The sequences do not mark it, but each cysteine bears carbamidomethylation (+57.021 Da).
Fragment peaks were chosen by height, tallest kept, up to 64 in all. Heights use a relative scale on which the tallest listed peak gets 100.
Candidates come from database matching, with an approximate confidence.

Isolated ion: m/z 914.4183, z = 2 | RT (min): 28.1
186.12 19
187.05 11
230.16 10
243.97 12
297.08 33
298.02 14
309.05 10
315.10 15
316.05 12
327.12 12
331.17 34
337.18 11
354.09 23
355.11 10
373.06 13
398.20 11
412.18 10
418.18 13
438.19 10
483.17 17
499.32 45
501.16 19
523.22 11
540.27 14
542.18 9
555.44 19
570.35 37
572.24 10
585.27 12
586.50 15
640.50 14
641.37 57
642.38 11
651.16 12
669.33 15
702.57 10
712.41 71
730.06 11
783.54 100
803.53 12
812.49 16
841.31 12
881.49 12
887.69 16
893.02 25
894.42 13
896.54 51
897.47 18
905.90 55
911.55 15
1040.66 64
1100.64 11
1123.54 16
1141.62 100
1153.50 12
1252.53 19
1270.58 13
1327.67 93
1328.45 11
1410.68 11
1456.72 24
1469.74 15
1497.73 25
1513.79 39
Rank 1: EGQGEGETQEAAAATAAAR[+10.0083]
ID confidence: almost certain, 98%
PTMs: a heavy SILAC label on R19; Elemental formula: C65[13C]6H116N20[15N]4O32; Monoisotopic mass: 1826.8270 Da; Share of listed intensity explained: 58%; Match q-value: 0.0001; Protein: Epiplakin (EPPK1, P58107); Observed mass: 1826.822 Da
Peak assignments: 327.12 -> y3 | 398.20 -> y4 | 499.32 -> y5 | 570.35 -> y6 | 641.37 -> y7 | 712.41 -> y8 | 783.54 -> y9 | 1040.66 -> y11 | 1141.62 -> y12 | 1270.58 -> y13 | 1327.67 -> y14 | 1456.72 -> y15 | 1513.79 -> y16 | 315.10 -> b3 | 501.16 -> b5 | 297.08 -> b3-H2O | 354.09 -> b4-H2O | 483.17 -> b5-H2O | 540.27 -> b6-H2O | 669.33 -> b7-H2O | 905.90 -> precursor-H2O^2+ | 642.38 -> y7 iso1

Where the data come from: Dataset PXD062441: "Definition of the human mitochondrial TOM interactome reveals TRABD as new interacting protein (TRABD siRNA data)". The sample was sourced from Homo sapiens. Sample details: strain: HEK293 Flp-In T-REx; material: whole cell lysate; medium: SILAC DMEM high glucose with 10% dialyzed FBS; time: 72 h after siRNA transfection; silac mix: TRABD siRNA versus non-targeting siRNA. Proteins were subjected to digestion with trypsin. How were the spectra acquired? On Orbitrap Ascend, using HCD. The fragment scans are low resolution (about ±0.5 m/z).